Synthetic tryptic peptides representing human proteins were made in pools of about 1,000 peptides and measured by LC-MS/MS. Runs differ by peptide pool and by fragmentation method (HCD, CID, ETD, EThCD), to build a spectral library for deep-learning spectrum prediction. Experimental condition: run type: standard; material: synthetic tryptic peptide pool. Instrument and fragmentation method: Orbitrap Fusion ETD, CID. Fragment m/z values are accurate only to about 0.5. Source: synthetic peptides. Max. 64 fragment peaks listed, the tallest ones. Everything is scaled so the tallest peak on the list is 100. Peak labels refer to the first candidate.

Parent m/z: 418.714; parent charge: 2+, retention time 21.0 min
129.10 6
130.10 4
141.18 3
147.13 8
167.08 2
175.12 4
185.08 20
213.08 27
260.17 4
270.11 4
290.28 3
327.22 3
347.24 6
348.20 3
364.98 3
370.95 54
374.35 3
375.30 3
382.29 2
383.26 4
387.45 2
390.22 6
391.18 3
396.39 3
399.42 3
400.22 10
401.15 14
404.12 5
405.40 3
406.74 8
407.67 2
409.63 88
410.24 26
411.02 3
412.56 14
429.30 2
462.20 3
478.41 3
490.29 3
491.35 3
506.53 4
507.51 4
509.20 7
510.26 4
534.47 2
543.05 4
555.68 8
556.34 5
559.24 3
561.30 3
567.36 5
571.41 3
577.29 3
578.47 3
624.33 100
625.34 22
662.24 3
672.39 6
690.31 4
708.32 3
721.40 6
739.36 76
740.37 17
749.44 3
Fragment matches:
129.10 → y1-18
147.13 → y1
185.08 → a2
213.08 → b2
260.17 → y2
270.11 → b3
327.22 → b4
347.24 → y3
409.63 → parent-18^2+
462.20 → a5
490.29 → b5
559.24 → b6-18
567.36 → y5
577.29 → b6
624.33 → y6
625.34 → y6 isotope
672.39 → b7-18
690.31 → b7
721.40 → y7-18
739.36 → y7
740.37 → y7 isotope
Potential peptides: {"PDGGYSLK": "99%"}
Mods: none; Theoretical neutral mass: 835.4076 Da; Backbone bonds with an ion: 7 of 7; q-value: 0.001; Neutral mass: 835.413 Da